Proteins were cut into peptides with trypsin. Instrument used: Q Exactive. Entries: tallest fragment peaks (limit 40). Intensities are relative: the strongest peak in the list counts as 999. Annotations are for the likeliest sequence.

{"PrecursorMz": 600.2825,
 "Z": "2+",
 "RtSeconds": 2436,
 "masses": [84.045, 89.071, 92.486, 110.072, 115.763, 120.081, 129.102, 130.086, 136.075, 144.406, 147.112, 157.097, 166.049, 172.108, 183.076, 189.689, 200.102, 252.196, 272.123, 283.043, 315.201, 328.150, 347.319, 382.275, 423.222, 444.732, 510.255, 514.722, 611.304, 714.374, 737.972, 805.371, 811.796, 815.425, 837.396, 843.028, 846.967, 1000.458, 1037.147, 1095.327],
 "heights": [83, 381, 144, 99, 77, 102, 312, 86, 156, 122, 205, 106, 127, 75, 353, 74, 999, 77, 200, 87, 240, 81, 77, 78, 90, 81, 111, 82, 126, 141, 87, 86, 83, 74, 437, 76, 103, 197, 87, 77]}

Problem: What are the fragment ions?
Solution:
* 84.045 = imm E-H2O
* 120.081 = imm F
* 129.102 = y1-H2O
* 130.086 = y1-NH3
* 136.075 = imm Y
* 147.112 = y1
* 172.108 = a2
* 183.076 = b2-NH3
* 200.102 = b2
* 328.150 = internal PET
* 423.222 = y3
* 510.255 = y4
* 611.304 = y5
* 837.396 = y7
* 1000.458 = y8

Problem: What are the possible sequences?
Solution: AQYPETSFEK
Certainty: 99%

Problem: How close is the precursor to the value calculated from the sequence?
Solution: We calculate m/z 600.2826, so the error is -0.1 ppm.

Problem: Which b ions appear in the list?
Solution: b2.

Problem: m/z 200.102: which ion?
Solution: The identity of the m/z 200.102 peak is b2: the first 2 residues (AQ), charge 1+.

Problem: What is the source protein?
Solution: Probable imidazolonepropionase (AMDHD1, A0A671WWB4), residues 61 to 70.